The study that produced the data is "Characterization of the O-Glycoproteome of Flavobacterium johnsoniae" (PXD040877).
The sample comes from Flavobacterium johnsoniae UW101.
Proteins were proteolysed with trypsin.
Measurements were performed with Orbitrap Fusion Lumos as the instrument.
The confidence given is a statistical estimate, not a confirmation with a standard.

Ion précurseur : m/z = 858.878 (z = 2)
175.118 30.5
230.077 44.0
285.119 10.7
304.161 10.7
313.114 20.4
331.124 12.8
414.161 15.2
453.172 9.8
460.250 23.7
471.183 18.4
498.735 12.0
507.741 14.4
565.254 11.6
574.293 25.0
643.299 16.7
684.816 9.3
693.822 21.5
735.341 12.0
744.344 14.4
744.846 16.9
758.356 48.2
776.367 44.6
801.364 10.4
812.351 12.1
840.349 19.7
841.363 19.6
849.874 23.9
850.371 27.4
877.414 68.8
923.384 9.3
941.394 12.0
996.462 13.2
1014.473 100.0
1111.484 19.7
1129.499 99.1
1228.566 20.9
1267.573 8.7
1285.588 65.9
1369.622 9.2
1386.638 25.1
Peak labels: 175.12 y1; 230.08 b2; 304.16 y2; 313.11 b3-H2O; 331.12 b3; 414.16 b4-H2O; 460.25 y4; 471.18 b5-H2O; 498.74 y8-H2O 2+; 507.74 y8 2+; 565.25 y9 2+; 574.29 y5; 643.30 y11 2+; 684.82 y12-H2O 2+; 693.82 y12 2+; 735.34 y13-H2O 2+; 744.34 y13 2+; 744.85 y13 2+ 13C; 758.36 y6-H2O; 776.37 y6; 801.36 y14 2+; 812.35 a8; 840.35 b8; 849.87 parent-H2O 2+; 850.37 parent-NH3 2+; 877.41 y7; 923.38 b9-H2O; 941.39 b9; 996.46 y8-H2O; 1014.47 y8; 1111.48 y9-H2O; 1129.50 y9; 1228.57 y10; 1267.57 y11-H2O; 1285.59 y11; 1369.62 y12-NH3; 1386.64 y12
Match: DNTTGVDHTW[Oxidation]NGVER (prob. 90%)
Modified residues: oxidation on W10 | Formula: C70H105N23O28 | Monoisotopic mass: 1715.7499 Da | Share of listed intensity explained: 96% | Bond coverage: 13 of 14 | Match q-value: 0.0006 | Taxon: Flavobacterium johnsoniae | Precursor neutral mass: 1715.741 Da | Stretches of unproven order: G12-V13